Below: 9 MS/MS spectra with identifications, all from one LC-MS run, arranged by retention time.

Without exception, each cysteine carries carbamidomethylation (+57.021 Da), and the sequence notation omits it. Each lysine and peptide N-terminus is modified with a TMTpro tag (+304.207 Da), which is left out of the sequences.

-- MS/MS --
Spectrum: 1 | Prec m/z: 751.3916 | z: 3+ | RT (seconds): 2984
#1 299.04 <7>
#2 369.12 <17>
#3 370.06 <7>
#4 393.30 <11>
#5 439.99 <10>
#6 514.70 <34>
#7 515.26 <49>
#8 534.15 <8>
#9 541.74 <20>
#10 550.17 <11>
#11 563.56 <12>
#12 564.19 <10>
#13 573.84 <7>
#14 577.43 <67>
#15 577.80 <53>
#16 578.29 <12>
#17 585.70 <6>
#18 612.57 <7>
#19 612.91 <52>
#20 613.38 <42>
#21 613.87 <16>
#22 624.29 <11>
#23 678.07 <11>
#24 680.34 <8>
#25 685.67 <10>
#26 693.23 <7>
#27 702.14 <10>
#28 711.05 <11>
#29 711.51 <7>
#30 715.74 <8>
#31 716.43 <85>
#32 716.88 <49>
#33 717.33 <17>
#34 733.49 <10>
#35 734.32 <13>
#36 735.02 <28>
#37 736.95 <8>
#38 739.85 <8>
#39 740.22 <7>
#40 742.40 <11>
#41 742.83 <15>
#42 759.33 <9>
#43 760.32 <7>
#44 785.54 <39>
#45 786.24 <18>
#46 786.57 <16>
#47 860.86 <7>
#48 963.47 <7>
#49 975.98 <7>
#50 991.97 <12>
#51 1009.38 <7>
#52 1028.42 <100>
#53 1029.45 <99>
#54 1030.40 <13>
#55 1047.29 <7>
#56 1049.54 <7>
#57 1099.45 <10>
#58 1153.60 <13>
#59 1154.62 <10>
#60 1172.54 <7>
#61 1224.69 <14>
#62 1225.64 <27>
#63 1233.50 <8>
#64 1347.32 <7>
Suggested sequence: AAQPLPAEAAPGDPNSTQGR 0.90
Molecular formula: C89[13C]7H155N27[15N]2O33
Residues whose order the peaks leave open: A1-L5, A7-E8, P11-D13, P14-R20
What each peak is:
* 393.30 = b5(2+)
* 514.70 = y10(2+)
* 550.17 = y11(2+)
* 585.70 = y12(2+)
* 612.91 = b10(2+)
* 685.67 = y14(2+)
* 734.32 = y15(2+)
* 742.40 = y7-NH3
* 759.33 = y7
* 785.54 = b5
* 1028.42 = y10
* 1099.45 = y11
* 1153.60 = b9
* 1154.62 = b9 iso1
* 1224.69 = b10

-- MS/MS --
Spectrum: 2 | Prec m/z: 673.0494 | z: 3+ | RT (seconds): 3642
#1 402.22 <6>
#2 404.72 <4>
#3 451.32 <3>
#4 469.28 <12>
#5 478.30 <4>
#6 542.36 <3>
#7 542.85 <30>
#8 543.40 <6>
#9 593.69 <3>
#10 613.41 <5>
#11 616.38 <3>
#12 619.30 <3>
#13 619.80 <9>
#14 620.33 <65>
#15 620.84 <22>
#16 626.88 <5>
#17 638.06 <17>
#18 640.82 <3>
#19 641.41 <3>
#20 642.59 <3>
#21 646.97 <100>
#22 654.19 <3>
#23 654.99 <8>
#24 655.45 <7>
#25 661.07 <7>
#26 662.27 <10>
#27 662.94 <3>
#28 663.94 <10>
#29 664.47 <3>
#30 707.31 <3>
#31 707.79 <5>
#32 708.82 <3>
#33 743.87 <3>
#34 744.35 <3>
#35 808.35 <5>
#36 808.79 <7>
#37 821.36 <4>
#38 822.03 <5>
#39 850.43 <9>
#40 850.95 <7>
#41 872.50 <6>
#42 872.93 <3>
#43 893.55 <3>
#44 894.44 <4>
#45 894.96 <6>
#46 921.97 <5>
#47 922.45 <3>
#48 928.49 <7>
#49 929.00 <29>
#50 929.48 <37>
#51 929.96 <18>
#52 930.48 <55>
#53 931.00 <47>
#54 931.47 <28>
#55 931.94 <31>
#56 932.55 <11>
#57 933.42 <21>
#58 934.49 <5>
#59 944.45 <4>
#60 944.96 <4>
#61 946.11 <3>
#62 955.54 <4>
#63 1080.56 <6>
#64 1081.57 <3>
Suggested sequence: AKEFPAAYEQVR 0.90
Molecular formula: C80[13C]14H147N19[15N]4O25
Residues whose order the peaks leave open: A1-E3, P5-A7, Y8-E9, V11-R12
What each peak is:
* 402.22 = y3
* 469.28 = b3(2+)
* 542.85 = b4(2+)
* 662.27 = b7(2+)
* 872.50 = b10(2+)
* 933.42 = y8
* 934.49 = y8 iso1
* 1080.56 = y9
* 1081.57 = y9 iso1

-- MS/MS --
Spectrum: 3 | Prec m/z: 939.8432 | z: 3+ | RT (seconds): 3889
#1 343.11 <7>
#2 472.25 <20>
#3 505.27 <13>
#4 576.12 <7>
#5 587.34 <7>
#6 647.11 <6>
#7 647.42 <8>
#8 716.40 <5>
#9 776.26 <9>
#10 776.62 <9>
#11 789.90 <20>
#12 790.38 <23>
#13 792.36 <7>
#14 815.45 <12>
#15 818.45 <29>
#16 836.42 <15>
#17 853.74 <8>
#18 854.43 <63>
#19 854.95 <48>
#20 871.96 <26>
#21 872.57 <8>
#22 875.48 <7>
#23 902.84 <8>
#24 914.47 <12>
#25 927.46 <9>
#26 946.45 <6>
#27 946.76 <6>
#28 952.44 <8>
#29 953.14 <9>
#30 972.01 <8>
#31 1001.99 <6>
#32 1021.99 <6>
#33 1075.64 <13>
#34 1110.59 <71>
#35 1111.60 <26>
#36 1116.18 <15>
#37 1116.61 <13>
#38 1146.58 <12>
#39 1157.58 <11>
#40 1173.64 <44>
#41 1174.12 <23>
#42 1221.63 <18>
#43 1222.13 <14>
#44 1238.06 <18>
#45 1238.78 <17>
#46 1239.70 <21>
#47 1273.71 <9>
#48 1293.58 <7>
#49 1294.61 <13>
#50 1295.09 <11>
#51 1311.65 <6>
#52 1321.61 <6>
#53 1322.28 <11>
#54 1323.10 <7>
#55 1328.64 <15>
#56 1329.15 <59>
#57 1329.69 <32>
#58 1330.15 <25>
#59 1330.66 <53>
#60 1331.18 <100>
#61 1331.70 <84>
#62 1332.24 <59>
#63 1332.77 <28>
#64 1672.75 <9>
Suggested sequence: AEAAEVAEAKEPVVVEDEAPR 0.99
Molecular formula: C110[13C]14H203N27[15N]4O42
Residues whose order the peaks leave open: none
What each peak is:
* 343.11 = y3
* 472.25 = y4
* 505.27 = b2
* 587.34 = y5
* 647.42 = b4
* 716.40 = y6
* 776.62 = b5
* 790.38 = b10(2+)
* 815.45 = y7
* 836.42 = y12(2+)
* 854.43 = b11(2+)
* 871.96 = y13(2+)
* 875.48 = b6
* 902.84 = b12(2+)
* 914.47 = y8
* 927.46 = y14-H2O(2+)
* 946.76 = b7
* 952.44 = b13(2+)
* 972.01 = y15(2+)
* 1001.99 = b14(2+)
* 1021.99 = y16(2+)
* 1075.64 = b8
* 1110.59 = y10
* 1111.60 = y10 iso1
* 1116.18 = b16(2+)
* 1146.58 = b9
* 1157.58 = y19(2+)
* 1173.64 = b17(2+)
* 1222.13 = y20(2+)
* 1238.06 = b18(2+)
* 1239.70 = y11
* 1273.71 = b19(2+)
* 1322.28 = b20(2+)

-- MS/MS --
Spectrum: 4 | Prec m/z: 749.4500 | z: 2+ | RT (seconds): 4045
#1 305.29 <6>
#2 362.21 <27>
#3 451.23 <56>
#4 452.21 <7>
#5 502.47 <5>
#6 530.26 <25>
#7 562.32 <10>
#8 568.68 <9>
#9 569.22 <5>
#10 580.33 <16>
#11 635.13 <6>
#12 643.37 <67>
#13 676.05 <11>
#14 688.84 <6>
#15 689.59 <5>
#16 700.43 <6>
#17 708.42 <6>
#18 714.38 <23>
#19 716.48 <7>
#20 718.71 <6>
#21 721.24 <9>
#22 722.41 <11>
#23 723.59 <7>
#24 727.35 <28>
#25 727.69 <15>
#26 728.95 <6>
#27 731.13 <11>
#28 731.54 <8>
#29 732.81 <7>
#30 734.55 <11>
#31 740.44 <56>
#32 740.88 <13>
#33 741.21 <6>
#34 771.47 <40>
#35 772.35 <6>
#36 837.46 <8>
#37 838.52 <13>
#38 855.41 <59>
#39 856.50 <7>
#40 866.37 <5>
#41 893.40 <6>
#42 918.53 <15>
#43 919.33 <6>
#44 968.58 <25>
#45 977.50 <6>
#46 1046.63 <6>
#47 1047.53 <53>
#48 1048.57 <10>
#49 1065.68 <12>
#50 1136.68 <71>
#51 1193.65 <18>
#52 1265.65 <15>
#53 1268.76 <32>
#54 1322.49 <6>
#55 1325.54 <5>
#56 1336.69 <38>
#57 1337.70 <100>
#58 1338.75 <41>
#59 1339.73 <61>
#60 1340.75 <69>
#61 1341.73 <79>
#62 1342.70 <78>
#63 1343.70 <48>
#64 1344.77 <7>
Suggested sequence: GPAIQFEK 0.99
Molecular formula: C57[13C]14H114N12[15N]4O18
Residues whose order the peaks leave open: P2-A3
What each peak is:
* 362.21 = b1
* 451.23 = y1
* 452.21 = y1 iso1
* 530.26 = b3
* 562.32 = y2-H2O
* 568.68 = y7(2+)
* 580.33 = y2
* 643.37 = b4
* 727.35 = y3
* 740.44 = p-H2O(2+)
* 771.47 = b5
* 772.35 = b5 iso1
* 837.46 = y4-H2O
* 838.52 = y4-NH3
* 855.41 = y4
* 856.50 = y4 iso1
* 918.53 = b6
* 919.33 = b6 iso1
* 968.58 = y5
* 1047.53 = b7
* 1048.57 = b7 iso1
* 1136.68 = y7

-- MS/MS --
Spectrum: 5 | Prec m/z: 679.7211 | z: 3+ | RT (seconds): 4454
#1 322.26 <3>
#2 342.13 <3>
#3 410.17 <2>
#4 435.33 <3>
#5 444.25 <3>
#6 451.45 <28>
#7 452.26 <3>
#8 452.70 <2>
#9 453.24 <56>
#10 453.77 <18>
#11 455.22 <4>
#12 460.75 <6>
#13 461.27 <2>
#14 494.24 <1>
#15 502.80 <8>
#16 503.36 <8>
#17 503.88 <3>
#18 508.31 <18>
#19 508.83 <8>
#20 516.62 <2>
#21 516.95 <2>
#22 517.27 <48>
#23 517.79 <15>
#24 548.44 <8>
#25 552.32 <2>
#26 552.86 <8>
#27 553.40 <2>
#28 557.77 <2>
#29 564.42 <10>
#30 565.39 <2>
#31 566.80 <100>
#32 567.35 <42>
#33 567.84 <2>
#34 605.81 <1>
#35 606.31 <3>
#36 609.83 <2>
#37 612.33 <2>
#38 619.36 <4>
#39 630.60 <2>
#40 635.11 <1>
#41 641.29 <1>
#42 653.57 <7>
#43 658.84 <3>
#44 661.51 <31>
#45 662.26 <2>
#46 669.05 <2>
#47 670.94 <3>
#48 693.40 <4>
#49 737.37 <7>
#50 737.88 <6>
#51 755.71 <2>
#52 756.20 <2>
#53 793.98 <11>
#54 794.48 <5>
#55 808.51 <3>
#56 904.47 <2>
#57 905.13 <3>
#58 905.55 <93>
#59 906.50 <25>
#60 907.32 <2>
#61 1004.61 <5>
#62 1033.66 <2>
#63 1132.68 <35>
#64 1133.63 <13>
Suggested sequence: HYVDTLVPDELK 0.99
Molecular formula: C81[13C]14H151N17[15N]4O27
Residues whose order the peaks leave open: H1-D4
What each peak is:
* 451.45 = y1
* 452.26 = y1 iso1
* 453.24 = y5(2+)
* 460.75 = b5(2+)
* 502.80 = y6(2+)
* 508.31 = b6-H2O(2+)
* 517.27 = b6(2+)
* 564.42 = y2
* 565.39 = y2 iso1
* 566.80 = b7(2+)
* 606.31 = b8-H2O(2+)
* 609.83 = y8(2+)
* 693.40 = y3
* 737.37 = b10(2+)
* 793.98 = b11(2+)
* 808.51 = y4
* 905.55 = y5
* 906.50 = y5 iso1
* 1004.61 = y6
* 1033.66 = b6
* 1132.68 = b7
* 1133.63 = b7 iso1

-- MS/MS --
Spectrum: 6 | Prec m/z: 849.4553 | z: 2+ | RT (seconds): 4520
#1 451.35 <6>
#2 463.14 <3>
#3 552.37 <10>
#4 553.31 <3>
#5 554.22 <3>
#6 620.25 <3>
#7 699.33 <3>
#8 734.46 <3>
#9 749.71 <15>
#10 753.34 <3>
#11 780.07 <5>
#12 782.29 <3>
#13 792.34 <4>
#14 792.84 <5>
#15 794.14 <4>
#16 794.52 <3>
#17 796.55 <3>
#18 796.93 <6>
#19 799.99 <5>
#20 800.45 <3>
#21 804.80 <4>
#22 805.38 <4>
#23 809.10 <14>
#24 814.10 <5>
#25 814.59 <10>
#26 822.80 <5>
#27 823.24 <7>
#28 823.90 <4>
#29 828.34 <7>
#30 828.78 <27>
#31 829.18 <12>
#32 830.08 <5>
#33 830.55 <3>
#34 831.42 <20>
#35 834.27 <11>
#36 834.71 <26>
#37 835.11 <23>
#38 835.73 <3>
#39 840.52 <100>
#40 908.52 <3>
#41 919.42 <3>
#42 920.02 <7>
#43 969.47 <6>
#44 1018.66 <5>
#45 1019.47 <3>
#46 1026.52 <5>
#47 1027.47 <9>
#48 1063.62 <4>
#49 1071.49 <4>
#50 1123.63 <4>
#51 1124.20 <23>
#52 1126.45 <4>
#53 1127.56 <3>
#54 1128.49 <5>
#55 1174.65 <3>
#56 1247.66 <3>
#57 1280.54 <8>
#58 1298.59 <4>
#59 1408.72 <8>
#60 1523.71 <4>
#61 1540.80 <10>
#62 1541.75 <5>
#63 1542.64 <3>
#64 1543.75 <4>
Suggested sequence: IGSVEQVYLDDR 0.90
Molecular formula: C68[13C]7H121N17[15N]2O25
Residues whose order the peaks leave open: G2-E5, Q6-D10
What each peak is:
* 840.52 = p-H2O(2+)
* 908.52 = y7
* 1280.54 = y11
* 1408.72 = b10
* 1523.71 = b11

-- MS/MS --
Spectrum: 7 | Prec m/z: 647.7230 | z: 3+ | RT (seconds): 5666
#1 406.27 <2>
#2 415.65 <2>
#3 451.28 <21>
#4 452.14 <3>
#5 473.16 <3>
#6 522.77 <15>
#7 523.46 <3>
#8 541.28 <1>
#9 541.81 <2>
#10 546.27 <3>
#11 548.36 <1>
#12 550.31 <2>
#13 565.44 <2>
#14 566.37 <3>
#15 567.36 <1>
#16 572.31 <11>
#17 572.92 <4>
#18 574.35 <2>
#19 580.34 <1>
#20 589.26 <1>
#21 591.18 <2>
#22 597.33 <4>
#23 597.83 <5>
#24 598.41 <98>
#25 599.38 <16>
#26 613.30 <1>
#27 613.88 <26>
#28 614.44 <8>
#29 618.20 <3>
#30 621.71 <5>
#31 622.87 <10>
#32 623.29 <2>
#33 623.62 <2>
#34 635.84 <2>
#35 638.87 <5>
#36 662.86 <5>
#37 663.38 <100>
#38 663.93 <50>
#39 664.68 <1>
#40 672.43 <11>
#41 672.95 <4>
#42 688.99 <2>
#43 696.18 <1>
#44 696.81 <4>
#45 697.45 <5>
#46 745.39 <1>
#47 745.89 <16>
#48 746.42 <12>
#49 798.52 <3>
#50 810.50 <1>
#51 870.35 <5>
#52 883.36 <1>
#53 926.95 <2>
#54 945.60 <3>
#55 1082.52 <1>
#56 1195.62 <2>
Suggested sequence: TPVDIDVVTVFK 0.99
Molecular formula: C78[13C]14H151N15[15N]4O25
Residues whose order the peaks leave open: T1-D6
What each peak is:
* 451.28 = y1
* 452.14 = y1 iso1
* 522.77 = b7(2+)
* 572.31 = b8(2+)
* 598.41 = y2
* 599.38 = y2 iso1
* 613.88 = b9-H2O(2+)
* 622.87 = b9(2+)
* 663.38 = b10-H2O(2+)
* 672.43 = b10(2+)
* 697.45 = y3
* 745.89 = b11(2+)
* 798.52 = y4
* 945.60 = b6

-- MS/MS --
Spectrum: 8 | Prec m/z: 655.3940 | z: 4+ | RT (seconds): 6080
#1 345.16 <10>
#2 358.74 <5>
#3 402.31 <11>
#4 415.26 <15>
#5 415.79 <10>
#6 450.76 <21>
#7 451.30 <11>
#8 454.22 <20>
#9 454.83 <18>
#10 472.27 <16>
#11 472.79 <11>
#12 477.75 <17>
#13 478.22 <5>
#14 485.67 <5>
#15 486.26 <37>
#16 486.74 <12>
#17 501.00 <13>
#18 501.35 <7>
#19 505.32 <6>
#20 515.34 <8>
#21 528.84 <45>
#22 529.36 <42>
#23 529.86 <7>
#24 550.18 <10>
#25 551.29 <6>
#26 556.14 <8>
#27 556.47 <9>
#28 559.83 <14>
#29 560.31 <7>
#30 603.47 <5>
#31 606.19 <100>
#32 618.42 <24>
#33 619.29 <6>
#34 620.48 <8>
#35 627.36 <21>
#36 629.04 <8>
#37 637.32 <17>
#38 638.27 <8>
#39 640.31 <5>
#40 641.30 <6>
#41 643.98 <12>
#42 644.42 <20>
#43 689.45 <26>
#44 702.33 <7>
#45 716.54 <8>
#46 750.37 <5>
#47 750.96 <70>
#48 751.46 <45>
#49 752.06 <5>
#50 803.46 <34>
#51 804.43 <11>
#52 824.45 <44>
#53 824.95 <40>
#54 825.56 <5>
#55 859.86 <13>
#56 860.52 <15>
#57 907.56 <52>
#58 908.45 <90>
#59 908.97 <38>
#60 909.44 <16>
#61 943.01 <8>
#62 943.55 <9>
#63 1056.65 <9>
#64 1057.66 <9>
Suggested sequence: SILANPAFPDIKDIINLR 0.99
Molecular formula: C108[13C]14H202N26[15N]4O32
Residues whose order the peaks leave open: S1-I2, P6-A7, D10-I14, N16-R18
What each peak is:
* 402.31 = y3
* 505.32 = b2
* 515.34 = y4
* 550.18 = y11(3+)
* 606.19 = y13(3+)
* 618.42 = b3
* 619.29 = b3 iso1
* 689.45 = b4
* 702.33 = y9(2+)
* 750.96 = y10(2+)
* 803.46 = b5
* 804.43 = b5 iso1
* 824.45 = y11(2+)
* 908.45 = y13(2+)
* 943.55 = a7

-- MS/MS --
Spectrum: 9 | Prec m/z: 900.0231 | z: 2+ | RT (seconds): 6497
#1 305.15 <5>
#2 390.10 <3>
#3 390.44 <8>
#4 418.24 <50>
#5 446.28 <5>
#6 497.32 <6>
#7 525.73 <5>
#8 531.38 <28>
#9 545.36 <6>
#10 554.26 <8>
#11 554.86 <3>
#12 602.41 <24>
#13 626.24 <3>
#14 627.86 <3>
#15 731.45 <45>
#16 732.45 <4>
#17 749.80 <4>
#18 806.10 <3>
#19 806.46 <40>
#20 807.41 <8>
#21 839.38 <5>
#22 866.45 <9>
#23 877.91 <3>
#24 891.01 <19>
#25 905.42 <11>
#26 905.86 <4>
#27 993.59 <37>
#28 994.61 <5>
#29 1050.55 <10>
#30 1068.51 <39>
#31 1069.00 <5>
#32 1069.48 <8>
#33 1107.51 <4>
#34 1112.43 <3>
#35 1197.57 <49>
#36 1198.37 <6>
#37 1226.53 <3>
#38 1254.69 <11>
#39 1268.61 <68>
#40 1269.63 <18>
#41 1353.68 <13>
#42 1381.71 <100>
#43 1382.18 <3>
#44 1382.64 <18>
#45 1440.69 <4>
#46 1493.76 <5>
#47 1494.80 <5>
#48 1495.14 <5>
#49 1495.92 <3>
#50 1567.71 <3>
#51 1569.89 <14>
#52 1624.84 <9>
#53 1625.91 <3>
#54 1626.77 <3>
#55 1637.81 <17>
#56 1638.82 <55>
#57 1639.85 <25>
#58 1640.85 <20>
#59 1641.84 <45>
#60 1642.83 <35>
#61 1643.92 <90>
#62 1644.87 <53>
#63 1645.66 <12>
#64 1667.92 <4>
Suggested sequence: LLAEYVGGFVSAIR 0.99
Molecular formula: C78[13C]7H136N18[15N]2O22
Residues whose order the peaks leave open: A12-I13
What each peak is:
* 418.24 = b1
* 446.28 = y4
* 531.38 = b2
* 545.36 = y5
* 602.41 = b3
* 731.45 = b4
* 806.46 = y8
* 807.41 = y8 iso1
* 866.45 = a5
* 891.01 = p-H2O(2+)
* 905.42 = y9
* 993.59 = b6
* 994.61 = b6 iso1
* 1050.55 = b7
* 1068.51 = y10
* 1107.51 = b8
* 1197.57 = y11
* 1198.37 = y11 iso1
* 1254.69 = b9
* 1268.61 = y12
* 1269.63 = y12 iso1
* 1353.68 = b10
* 1381.71 = y13
* 1440.69 = b11
* 1493.76 = b12-H2O
* 1624.84 = b13
* 1625.91 = b13 iso1

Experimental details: The biological material was derived from Streptomyces formicae. Recorded for this sample: material: whole-cell biomass; medium: SFM agar; time: 5 days growth. Proteins were cut into peptides with trypsin. Instrument: Orbitrap Eclipse; fragmentation: CID. Fragment masses are of low resolution, good to about 0.5 m/z.